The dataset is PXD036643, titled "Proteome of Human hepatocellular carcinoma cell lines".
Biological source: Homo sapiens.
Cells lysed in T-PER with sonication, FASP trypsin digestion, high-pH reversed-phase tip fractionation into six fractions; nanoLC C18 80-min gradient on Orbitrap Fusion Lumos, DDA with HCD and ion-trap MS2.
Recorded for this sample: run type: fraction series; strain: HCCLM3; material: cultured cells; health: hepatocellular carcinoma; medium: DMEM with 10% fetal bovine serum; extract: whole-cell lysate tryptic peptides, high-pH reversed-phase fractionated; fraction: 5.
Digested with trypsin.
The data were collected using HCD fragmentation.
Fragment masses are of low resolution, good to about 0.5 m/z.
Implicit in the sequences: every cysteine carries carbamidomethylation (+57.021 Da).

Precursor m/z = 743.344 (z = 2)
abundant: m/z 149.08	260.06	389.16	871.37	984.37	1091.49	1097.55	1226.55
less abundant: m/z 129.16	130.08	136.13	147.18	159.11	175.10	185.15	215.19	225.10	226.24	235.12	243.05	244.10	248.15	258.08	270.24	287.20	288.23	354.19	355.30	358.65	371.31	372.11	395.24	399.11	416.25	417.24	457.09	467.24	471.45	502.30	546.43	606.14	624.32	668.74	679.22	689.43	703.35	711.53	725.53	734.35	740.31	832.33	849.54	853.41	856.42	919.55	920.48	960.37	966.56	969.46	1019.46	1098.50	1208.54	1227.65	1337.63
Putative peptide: MQELLMAHDFTK with a sodium ion in place of a proton (+21.982 Da) (unlocalised) (good)
Protein: EH domain-containing protein 2 (EHD2, Q9NZN4)
Protein positions: 359-370
Taxon: Homo sapiens
Precursor neutral mass: 1484.673 Da
Peak annotations: y1-H2O at 129.16, y1 at 147.18, b2-NH3 at 243.05, y2 at 248.15, b2 at 260.06, b3 at 389.16, y3 at 395.24, b4 at 502.30, b9++ at 546.43, prec-H2O++ at 734.35, y6 at 740.31, y7-H2O at 853.41, y7 at 871.37, y8 at 984.37, b9 at 1091.49, y9 at 1097.55, y9 isotope at 1098.50, y10 at 1226.55, y10 isotope at 1227.65, y11-NH3 at 1337.63